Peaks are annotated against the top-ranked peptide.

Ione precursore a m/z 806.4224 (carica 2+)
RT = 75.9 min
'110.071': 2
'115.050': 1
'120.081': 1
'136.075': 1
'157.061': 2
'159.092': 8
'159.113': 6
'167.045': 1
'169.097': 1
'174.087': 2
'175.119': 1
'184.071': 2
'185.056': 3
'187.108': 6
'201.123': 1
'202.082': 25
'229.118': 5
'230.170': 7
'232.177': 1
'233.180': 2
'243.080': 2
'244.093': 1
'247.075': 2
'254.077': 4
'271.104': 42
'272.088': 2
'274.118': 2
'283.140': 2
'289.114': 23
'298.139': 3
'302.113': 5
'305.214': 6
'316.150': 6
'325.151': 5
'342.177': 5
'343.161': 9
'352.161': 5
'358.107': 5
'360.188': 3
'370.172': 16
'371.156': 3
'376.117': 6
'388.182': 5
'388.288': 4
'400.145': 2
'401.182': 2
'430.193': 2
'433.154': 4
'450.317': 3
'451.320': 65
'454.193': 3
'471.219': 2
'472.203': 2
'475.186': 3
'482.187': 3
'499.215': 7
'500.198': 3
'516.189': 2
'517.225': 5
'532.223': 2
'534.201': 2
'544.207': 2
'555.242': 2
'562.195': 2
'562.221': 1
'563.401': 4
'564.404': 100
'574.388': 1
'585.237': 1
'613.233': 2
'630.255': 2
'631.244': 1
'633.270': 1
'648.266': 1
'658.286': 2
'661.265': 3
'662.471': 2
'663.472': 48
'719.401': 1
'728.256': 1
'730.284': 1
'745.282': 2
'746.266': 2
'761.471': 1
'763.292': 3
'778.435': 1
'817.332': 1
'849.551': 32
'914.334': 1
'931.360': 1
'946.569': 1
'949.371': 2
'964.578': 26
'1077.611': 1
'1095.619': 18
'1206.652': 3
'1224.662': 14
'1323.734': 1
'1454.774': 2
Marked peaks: 159.092 = W immonium, 159.113 = int(SV-CO), 169.097 = int(SV-H2O), 174.087 = a2, 184.071 = b2-H2O, 185.056 = b2-NH3, 187.108 = int(SV), 201.123 = int(VE-CO), 202.082 = b2, 229.118 = int(VE), 247.075 = int(MD), 271.104 = b3-H2O, 272.088 = b3-NH3, 274.118 = int(DW-CO), 289.114 = b3, 298.139 = int(SVE-H2O), 302.113 = int(DW), 305.214 = whole tag, 316.150 = int(SVE), 358.107 = int(EMD-H2O), 360.188 = a4, 370.172 = b4-H2O, 371.156 = b4-NH3, 376.117 = int(EMD), 388.182 = b4, 401.182 = int(DWV), 430.193 = int(NSVE), 433.154 = int(MDW), 451.320 = y1, 475.186 = int(VEMD), 499.215 = b5-H2O, 500.198 = b5-NH3, 517.225 = b5, 532.223 = int(MDWV), 562.195 = int(EMDW), 564.404 = y2, 630.255 = b6-H2O, 631.244 = b6-NH3, 648.266 = b6, 663.472 = y3, 745.282 = b7-H2O, 746.266 = b7-NH3, 763.292 = b7, 849.551 = y4, 931.360 = b8-H2O, 946.569 = y5-H2O, 949.371 = b8, 964.578 = y5, 1077.611 = y6-H2O, 1095.619 = y6, 1206.652 = y7-H2O, 1224.662 = y7, 1323.734 = y8
Sequence: SNSVEMDWVLK[TMTpro]
Estimated confidence: confident, 99%
Molecular formula: C65[13C]7H115N15[15N]2O22S
Share of listed intensity explained: 83%
Bond coverage: 9 of 10
Source protein: Heterogeneous nuclear ribonucleoprotein H2 (Hnrnph2, Q6AY09)
Location: 88-98

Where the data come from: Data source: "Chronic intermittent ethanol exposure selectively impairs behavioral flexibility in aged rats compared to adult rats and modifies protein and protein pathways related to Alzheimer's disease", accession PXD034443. The analysed material came from Rattus norvegicus. The sample: material: hippocampus; time: young adult (8 weeks old at start); tmt mix: ethanol gavage and water gavage rats; fraction: 19. The digesting enzyme was trypsin. The experiment used Q Exactive HF as its mass spectrometer.